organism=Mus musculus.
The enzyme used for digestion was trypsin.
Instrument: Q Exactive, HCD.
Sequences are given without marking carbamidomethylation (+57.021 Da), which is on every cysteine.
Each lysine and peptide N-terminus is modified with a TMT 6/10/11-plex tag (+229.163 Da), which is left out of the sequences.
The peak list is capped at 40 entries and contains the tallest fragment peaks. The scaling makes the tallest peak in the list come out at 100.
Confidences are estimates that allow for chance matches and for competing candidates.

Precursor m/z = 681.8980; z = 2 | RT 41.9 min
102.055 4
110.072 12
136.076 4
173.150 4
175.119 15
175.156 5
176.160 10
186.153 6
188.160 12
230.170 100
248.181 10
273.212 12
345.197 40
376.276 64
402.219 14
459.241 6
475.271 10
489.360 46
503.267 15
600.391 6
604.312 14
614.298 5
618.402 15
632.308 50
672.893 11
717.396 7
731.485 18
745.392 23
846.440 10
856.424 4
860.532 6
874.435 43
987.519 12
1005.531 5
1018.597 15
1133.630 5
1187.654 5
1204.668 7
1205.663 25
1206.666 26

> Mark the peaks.
376.276 y1, 489.360 y2, 618.402 y3, 731.485 y4, 860.532 y5, 1018.597 y7, 345.197 b1, 402.219 b2, 503.267 b3, 632.308 b4, 745.392 b5, 874.435 b6, 987.519 b7, 600.391 y3-H2O, 614.298 b4-H2O, 856.424 b6-H2O, 475.271 a3, 604.312 a4, 717.396 a5, 846.440 a6, 672.893 prec-H2O^2+, 102.055 E immonium, 230.170 cleaved tag

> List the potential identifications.
  DGTELELK | 99%

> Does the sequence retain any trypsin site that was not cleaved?
No missed sites.

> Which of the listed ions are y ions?
y1, y2, y3, y4, y5 and y7.

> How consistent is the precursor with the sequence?
theoretical_mz=681.8977; error=+0.5 ppm.

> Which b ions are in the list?
b1, b2, b3, b4, b5, b6 and b7.